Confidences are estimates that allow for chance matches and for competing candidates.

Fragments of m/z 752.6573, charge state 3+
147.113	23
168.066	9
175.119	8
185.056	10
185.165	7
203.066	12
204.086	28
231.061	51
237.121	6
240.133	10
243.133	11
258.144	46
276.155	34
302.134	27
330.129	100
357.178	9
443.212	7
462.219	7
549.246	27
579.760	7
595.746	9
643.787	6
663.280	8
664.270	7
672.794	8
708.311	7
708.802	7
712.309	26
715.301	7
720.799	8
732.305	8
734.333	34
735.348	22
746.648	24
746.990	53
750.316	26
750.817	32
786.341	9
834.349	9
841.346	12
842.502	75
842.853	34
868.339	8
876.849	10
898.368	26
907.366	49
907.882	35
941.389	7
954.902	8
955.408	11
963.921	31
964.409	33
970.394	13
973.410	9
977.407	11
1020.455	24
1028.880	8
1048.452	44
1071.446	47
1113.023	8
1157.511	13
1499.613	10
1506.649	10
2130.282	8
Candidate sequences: none found
Precursor neutral mass: 2254.950 Da

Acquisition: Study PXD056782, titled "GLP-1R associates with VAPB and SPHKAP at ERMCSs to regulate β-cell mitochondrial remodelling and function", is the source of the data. Origin (species): Rattus norvegicus. The sample: material: beta cell line (insulinoma cells); extract: anti-FLAG co-immunoprecipitate, on-bead tryptic digest. Proteins were cut into peptides with trypsin. Acquisition: HCD on Q Exactive.